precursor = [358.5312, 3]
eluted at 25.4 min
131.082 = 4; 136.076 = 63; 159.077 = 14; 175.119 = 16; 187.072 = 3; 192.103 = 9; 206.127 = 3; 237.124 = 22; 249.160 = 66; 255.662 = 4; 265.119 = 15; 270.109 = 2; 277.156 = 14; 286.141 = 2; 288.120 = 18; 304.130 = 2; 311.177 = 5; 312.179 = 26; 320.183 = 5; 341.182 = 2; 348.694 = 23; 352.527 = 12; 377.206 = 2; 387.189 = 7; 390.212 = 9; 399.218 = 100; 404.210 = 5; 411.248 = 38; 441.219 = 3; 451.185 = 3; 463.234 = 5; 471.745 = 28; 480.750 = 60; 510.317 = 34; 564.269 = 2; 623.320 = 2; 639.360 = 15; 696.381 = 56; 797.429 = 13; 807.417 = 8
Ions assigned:
131.08,int. TG-28
136.08,Imm-Y
159.08,int. TG
175.12,y1
187.07,int. GE
206.13,y3(2+)
237.12,int. YT-28
249.16,a2
255.66,y4(2+)
265.12,int. YT
270.11,int. TGE-18
277.16,b2
286.14,int. GEV
288.12,int. TGE
311.18,y5-18(2+)
312.18,y2
320.18,y5(2+)
348.69,y6(2+)
352.53,precursor-18(3+)
387.19,int. TGEV
390.21,y7-18(2+)
399.22,y7(2+)
411.25,y3
451.19,int. YTGE
471.75,y8-18(2+)
480.75,y8(2+)
510.32,y4
564.27,b5
639.36,y5
696.38,y6
797.43,y7
Rank 1: IYTGEVVHR (confidence 99%)
Mods: none; Elemental formula: C48H76N14O14; Theoretical neutral mass: 1072.5665 Da; Error: +4.9 ppm; Explained intensity: 95%; Backbone bonds with an ion: 8 of 8; From protein: Plexin domain-containing protein 2 (PLXDC2, Q6UX71); Protein positions: 183-191; Protein's organism: Homo sapiens; Neutral mass: 1072.572 Da; Order not shown by the fragments: none

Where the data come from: The sample was taken from Homo sapiens. These are HCD spectra.